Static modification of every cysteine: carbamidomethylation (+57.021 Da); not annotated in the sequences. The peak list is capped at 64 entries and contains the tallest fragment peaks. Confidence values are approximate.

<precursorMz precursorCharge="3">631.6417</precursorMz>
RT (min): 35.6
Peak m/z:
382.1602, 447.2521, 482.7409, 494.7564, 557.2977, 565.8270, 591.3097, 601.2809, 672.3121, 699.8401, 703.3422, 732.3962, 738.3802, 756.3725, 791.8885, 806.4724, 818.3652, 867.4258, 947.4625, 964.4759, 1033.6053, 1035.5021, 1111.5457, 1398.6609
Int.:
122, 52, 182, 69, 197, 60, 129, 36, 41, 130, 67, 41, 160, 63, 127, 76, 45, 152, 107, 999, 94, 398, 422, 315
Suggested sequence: FYAISAEFPEFSNKDK, 0.99
Modified residues: none
Chemical formula: C89H125N19O27
Calculated mass: 1891.8992 Da
Explained intensity: 70%
Backbone bonds with an ion: 8 of 15
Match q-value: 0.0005
Neutral mass: 1891.903 Da
Residues whose order the peaks leave open: F1-Y2, S5-E7, S12-K16
Explained peaks: y5 591.3097, y6 738.3802, y7 867.4258, y8 964.4759, y8(2+) 482.7409, y9 1111.5457, y12 1398.6609, y12(2+) 699.8401, y13(2+) 756.3725, y14(2+) 791.8885, y8-17 947.4625, PEFSNK internal 703.3422

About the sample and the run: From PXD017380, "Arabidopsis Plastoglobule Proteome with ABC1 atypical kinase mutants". Organism of origin: Arabidopsis thaliana. Enzyme: trypsin. Instrument used: Q Exactive.